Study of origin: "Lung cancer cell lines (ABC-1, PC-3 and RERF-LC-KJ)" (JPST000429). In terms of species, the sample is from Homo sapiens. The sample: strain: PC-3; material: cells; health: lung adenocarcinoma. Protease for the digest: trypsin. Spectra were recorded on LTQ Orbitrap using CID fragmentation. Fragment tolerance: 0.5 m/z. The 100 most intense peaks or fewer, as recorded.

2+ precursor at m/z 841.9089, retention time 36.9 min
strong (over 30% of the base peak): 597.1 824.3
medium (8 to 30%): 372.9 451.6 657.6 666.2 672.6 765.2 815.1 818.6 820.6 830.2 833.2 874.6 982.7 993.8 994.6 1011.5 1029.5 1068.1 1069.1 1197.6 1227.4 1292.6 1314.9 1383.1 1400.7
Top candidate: GPGASSGTSGDHGELVVR
Match confidence: fairly high, 85%
Alternative assignments: anything else (very low, 15%)
PTMs: none
Molecular formula: C68H111N23O27
Mass error: +0.8 ppm
Share of listed intensity explained: 32%
Bond coverage: 6 of 17
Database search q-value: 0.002
Species: Homo sapiens
Neutral mass: 1681.803 Da
Termini: one end was not made by the enzyme
Peak labels: 597.1 [b8-H2O], 1400.7 [y14], 657.6 [y13²⁺], 833.2 [parent-H2O²⁺], 874.6 [b11], 672.6 [y6], 765.2 [y16²⁺], 1011.5 [b12], 1197.6 [b14], 1292.6 [b15-H2O]